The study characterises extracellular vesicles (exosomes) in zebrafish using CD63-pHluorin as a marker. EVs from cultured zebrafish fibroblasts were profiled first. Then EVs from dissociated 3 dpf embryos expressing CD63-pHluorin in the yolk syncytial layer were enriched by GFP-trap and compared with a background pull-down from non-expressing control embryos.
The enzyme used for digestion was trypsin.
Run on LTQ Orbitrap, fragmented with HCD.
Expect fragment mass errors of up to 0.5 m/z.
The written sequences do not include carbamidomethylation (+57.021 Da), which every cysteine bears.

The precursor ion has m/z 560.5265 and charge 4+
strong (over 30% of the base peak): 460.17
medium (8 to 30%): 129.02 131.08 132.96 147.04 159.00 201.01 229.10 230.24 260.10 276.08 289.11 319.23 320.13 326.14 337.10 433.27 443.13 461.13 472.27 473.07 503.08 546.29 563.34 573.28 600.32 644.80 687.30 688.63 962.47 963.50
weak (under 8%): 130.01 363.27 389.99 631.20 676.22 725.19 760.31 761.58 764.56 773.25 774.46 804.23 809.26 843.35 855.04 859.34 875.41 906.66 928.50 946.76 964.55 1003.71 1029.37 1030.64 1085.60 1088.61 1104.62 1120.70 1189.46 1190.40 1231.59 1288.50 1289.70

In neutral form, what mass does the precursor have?
2238.077 Da = 4 × (m/z − 1.00728).

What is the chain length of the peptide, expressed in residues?
The peptide is 19 residues long.

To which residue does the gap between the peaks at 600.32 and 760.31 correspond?
Peak-to-peak difference 159.99; matches cysteine (C) with carbamidomethylation, residue mass 160.03.

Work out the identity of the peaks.
- y(1), 147.04
- y(2), 260.10
- y(4), 472.27
- y(5), 600.32
- y(6), 760.31
- y(10), 1231.59
- y(11), 1288.50
- y(11)²⁺, 644.80
- b(3), 337.10
- b(5), 563.34
- b(6), 676.22
- y(1)-H2O, 129.02
- b(3)-H2O, 319.23
- b(3)-NH3, 320.13
- b(4)-NH3, 433.27
- b(5)-NH3, 546.29
- b(15)-H2O²⁺, 875.41
- y(11) isotope, 1289.70

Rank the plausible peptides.
QAHILLDCGEDNICKPDLK (confidence 99%)

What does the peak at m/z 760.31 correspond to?
m/z 760.31 = y(6); the last 6 residues (CKPDLK), charge 1+.

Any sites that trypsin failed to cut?
Missed sites: 0.

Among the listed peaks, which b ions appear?
b3, b5 and b6.